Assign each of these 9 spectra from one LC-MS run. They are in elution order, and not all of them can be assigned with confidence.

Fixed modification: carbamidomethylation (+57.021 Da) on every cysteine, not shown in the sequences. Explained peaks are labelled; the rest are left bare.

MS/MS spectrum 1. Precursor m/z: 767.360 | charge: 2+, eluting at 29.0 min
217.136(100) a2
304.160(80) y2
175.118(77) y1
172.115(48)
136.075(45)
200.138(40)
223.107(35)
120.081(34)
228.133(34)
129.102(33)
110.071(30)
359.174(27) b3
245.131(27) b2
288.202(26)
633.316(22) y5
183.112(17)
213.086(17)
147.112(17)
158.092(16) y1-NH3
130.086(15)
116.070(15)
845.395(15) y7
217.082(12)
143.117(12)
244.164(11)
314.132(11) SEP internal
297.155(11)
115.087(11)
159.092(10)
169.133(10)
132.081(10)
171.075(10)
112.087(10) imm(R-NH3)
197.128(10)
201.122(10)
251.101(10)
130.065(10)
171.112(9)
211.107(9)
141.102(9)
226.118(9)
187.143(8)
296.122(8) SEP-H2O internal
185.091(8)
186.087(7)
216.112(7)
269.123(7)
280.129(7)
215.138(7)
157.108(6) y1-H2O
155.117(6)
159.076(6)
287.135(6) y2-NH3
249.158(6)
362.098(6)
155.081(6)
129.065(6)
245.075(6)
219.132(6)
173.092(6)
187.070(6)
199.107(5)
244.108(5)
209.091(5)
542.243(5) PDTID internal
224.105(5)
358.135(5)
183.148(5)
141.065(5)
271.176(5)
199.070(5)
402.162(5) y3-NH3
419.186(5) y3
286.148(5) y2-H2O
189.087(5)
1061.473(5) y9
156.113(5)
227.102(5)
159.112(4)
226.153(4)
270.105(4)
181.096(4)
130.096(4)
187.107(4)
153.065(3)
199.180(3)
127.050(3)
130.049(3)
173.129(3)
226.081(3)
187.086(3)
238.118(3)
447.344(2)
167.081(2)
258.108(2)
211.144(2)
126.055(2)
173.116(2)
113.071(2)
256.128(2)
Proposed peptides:
1. MINLSEPDTIDER as its M+1 isotope: 80%
2. MIN(deam)LSEPDTIDER: 10%
Deamidation and a 13C precursor both add about 1 Da.
Protein match: Plastin-1 (PLS1, Q14651) | Residues: 168-180 | Taxon: Homo sapiens

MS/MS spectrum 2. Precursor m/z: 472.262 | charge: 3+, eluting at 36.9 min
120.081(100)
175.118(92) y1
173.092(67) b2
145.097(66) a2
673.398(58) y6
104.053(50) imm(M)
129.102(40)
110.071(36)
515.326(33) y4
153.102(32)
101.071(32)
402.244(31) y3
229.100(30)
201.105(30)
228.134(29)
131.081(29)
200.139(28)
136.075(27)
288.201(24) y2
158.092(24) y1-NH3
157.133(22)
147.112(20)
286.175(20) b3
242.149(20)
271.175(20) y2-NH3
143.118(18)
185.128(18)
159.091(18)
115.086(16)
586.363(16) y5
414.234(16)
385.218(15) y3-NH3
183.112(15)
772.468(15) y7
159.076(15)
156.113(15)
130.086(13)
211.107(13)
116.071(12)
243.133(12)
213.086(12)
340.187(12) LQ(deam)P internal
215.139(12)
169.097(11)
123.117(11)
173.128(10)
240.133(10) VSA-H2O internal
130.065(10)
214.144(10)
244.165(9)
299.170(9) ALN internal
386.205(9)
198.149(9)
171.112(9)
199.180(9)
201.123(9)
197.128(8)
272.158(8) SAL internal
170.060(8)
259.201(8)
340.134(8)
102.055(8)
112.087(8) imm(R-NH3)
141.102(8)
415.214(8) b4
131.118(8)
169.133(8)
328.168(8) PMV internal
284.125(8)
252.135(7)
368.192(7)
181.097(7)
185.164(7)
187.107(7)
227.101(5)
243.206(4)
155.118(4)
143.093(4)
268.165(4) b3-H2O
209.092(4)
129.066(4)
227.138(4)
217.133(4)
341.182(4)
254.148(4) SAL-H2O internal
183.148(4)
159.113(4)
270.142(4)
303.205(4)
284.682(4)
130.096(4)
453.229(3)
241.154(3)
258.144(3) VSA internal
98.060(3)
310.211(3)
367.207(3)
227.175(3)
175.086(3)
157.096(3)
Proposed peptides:
1. TALQ(deam)PMVSALNIR: 80%
2. TALQPMVSALNIR as its M+1 isotope: 20%
Deamidation and a 13C precursor both add about 1 Da.
Protein match: Uromodulin (UMOD, P07911) | Residues: 437-449 | Taxon: Homo sapiens

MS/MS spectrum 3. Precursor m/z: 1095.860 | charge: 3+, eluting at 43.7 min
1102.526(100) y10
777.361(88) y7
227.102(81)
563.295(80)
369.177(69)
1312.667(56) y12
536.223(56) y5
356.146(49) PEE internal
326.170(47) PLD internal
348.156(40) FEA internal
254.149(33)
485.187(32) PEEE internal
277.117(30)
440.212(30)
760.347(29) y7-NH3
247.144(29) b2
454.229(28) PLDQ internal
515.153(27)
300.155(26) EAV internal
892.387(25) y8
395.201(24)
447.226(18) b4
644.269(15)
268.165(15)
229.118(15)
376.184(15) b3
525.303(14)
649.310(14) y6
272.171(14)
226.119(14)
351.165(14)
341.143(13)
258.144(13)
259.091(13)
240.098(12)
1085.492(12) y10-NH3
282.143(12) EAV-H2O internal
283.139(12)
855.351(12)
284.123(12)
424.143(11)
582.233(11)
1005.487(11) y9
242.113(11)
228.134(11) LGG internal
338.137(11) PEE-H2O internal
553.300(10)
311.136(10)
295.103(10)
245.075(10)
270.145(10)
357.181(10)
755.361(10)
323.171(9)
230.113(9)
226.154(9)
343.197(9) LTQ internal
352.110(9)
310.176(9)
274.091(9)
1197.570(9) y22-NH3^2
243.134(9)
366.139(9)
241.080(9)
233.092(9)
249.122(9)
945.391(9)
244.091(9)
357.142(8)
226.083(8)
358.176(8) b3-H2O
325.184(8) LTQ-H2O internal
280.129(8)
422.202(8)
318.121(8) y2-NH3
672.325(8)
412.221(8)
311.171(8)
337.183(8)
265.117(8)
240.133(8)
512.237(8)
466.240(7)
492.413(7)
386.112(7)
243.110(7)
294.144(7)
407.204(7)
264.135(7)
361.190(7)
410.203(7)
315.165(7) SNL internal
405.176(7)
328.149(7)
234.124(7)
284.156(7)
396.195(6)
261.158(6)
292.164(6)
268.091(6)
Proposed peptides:
1. VFEAVEQASNLTQAPEEEPIPLDQLGGSCR as its M+1 isotope: 85%
Molecular formula: C140H222N38O51S | Calculated mass: 3283.5667 Da | Protein match: Dipeptidase 1 (DPEP1, P16444) | Residues: 349-378 | Taxon: Homo sapiens

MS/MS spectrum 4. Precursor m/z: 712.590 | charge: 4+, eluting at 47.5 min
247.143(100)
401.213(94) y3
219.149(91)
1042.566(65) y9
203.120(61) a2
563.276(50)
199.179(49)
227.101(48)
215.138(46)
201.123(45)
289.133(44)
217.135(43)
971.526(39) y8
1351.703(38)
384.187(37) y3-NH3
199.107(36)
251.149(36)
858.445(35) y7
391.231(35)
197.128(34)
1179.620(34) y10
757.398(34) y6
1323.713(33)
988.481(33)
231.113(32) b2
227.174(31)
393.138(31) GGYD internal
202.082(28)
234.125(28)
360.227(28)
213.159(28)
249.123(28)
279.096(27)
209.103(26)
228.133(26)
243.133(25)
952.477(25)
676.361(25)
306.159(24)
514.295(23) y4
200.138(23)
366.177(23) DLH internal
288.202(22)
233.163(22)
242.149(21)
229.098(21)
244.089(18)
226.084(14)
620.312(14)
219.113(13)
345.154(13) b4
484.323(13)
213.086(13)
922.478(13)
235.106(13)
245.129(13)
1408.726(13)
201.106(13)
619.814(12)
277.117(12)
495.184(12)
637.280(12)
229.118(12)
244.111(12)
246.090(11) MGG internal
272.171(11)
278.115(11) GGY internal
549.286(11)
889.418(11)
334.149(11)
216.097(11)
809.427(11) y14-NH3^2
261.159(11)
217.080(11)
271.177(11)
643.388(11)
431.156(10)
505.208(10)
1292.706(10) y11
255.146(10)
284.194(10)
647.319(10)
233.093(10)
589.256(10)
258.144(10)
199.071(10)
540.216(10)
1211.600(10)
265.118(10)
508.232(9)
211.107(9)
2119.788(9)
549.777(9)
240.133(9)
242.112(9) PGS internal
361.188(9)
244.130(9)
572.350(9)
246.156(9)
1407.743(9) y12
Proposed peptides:
1. VMGGYDFPGSN(deam)SNIDLHALTGWIPER: 40%
2. VMGGYDFPGSNSN(deam)IDLHALTGWIPER: 35%
3. VMGGYDFPGSNSNIDLHALTGWIPER as its M+1 isotope: 20%
Protein match: Calpain-7 (CAPN7, Q9Y6W3) | Residues: 382-407 | Taxon: Homo sapiens

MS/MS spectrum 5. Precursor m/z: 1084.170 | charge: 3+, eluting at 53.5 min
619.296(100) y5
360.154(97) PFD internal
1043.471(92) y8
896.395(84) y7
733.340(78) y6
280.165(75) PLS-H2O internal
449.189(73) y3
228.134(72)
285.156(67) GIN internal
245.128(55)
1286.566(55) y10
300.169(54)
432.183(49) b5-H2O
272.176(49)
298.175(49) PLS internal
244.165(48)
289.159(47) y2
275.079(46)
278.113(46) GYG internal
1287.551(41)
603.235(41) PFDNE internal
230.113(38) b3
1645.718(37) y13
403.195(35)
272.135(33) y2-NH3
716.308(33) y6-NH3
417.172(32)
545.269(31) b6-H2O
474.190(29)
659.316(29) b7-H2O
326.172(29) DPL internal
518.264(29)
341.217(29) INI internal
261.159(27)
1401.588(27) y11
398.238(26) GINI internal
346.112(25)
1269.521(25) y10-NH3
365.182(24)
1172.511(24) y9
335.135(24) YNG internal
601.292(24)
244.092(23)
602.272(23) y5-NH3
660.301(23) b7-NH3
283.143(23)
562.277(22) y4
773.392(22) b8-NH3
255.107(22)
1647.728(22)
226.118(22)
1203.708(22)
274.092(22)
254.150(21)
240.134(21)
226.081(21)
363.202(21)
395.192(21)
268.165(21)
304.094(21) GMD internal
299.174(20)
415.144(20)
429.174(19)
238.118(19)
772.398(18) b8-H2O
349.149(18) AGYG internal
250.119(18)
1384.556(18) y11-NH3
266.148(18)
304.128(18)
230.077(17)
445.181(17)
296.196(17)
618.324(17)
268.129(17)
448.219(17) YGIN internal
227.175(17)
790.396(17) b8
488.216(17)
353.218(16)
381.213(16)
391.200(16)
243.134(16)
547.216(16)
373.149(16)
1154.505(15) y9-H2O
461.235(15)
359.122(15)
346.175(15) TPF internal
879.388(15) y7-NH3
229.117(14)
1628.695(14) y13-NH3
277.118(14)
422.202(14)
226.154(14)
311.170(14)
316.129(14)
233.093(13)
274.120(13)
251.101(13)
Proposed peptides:
1. TAGYGINILGMDPLSTPFDNEFYNGLCNR as its M+1 isotope: 90%
Molecular formula: C143H213N37O46S2 | Calculated mass: 3248.4907 Da | Protein match: Complement component C9 (C9, P02748) | Residues: 155-183 | Taxon: Homo sapiens

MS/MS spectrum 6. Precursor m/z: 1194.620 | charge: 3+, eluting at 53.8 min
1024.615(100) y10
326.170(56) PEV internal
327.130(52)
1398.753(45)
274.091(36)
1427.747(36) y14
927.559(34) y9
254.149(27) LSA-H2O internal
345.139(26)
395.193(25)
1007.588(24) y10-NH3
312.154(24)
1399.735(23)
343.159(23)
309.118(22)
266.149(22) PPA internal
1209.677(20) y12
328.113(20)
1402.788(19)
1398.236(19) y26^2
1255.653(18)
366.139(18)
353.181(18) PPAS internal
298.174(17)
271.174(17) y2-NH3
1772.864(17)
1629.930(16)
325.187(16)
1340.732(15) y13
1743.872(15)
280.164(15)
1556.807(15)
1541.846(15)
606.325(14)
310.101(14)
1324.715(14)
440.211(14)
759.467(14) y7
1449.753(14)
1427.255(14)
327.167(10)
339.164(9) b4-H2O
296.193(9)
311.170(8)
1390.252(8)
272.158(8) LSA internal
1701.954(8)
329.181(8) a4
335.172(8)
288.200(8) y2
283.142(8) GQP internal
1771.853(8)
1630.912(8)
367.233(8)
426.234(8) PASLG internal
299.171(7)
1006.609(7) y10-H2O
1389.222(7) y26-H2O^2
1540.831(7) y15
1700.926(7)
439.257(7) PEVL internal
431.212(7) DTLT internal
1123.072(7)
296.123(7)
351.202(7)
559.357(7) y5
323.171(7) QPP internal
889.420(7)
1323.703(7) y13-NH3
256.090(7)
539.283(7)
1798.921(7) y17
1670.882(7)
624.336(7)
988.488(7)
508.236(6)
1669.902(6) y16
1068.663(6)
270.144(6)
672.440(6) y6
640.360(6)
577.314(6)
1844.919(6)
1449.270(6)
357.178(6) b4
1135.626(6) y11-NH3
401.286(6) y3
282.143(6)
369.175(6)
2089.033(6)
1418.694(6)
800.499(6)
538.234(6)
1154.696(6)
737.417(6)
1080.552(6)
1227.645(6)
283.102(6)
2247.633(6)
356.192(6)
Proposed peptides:
1. GAVQ(deam)DTLTPEVLLSAMREELSMGQPPASLGTLLR: 45%
2. GAVQDTLTPEVLLSAMREELSMGQPPASLGTLLR as its M+1 isotope: 40%
Protein match: Solute carrier family 22 member 12 (SLC22A12, Q96S37) | Residues: 309-342 | Taxon: Homo sapiens

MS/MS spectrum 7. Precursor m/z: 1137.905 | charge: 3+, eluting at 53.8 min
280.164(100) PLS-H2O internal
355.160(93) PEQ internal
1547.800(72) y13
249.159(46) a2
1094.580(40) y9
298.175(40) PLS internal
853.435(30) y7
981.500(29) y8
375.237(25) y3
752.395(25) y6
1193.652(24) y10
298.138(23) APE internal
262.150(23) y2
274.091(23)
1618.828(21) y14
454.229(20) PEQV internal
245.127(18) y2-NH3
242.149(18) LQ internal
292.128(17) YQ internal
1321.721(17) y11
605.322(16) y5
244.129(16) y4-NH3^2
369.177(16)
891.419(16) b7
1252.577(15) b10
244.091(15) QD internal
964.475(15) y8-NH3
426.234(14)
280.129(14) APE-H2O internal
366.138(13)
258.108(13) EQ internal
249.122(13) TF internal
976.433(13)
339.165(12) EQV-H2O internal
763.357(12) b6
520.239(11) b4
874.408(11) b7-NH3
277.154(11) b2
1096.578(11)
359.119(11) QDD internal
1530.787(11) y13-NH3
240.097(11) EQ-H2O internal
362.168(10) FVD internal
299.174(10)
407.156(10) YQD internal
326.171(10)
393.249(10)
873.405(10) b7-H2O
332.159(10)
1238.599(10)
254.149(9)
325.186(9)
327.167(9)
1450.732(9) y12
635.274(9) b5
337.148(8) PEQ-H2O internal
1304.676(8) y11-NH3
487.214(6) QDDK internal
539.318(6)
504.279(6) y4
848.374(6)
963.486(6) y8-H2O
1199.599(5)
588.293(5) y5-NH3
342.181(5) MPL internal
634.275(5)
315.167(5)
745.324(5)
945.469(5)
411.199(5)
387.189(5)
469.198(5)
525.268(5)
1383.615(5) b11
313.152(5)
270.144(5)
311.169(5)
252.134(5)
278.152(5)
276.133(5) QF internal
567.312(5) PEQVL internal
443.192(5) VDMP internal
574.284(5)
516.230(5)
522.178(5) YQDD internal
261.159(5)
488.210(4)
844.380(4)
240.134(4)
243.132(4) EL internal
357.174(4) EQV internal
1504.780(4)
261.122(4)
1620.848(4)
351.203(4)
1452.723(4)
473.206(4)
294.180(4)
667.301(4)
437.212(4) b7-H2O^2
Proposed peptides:
1. LYQDDKQFVDMPLSIAPEQVLQTFTELSR: 99%
Molecular formula: C153H239N37O49S | Calculated mass: 3410.7068 Da | Protein match: Trehalase (TREH, O43280) | Residues: 47-75 | Taxon: Homo sapiens

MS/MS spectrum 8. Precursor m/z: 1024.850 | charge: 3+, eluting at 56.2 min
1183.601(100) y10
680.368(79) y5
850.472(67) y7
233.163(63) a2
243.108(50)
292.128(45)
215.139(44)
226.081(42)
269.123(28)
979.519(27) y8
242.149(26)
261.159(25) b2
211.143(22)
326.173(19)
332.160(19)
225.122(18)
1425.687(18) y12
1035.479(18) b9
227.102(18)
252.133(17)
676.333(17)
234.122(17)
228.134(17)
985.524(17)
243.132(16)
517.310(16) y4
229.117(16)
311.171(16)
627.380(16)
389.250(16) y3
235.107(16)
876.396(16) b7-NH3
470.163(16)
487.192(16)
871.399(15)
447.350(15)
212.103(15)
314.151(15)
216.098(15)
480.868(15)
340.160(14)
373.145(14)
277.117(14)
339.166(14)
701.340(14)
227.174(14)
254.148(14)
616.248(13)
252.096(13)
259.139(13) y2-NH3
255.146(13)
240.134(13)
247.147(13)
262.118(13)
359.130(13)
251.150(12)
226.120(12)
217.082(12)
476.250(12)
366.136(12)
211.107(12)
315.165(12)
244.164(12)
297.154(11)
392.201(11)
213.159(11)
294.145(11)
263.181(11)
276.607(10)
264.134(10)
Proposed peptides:
1. IFNNQEFAALLAQ(deam)SVNQGFEAVYQLTR: 55%
2. IFNNQEFAALLAQSVNQGFEAVYQLTR as its M+1 isotope: 10%
3. IFNNQEFAALLAQSVNQ(deam)GFEAVYQLTR: 5%
4. IFNNQEFAALLAQSVN(deam)QGFEAVYQLTR: 5%

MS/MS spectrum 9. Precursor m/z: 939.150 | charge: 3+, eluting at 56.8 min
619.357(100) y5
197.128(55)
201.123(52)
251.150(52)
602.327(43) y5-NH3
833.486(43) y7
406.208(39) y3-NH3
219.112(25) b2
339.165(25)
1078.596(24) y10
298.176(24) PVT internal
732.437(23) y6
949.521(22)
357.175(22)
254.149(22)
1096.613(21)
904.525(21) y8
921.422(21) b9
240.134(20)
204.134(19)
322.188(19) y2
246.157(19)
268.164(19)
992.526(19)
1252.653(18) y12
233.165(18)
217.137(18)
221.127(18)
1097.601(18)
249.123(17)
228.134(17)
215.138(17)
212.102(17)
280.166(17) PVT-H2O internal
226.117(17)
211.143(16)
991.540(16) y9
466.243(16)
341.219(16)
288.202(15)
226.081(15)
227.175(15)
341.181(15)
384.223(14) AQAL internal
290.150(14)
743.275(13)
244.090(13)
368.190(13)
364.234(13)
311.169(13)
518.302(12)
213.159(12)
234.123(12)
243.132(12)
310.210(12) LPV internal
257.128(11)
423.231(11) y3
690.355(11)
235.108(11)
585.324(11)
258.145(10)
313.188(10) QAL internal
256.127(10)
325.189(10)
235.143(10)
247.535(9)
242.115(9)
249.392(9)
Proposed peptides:
1. FAMGMAQALLTALMISSSSATLPVTFR: 90%
Molecular formula: C125H207N31O36S3 | Calculated mass: 2814.4482 Da | Protein match: Excitatory amino acid transporter 3 (SLC1A1, P43005) | Residues: 316-342 | Taxon: Homo sapiens

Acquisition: Sample origin: Homo sapiens. Sample details: material: urinary exosomes. Digested with trypsin. How were the ions fragmented? By HCD.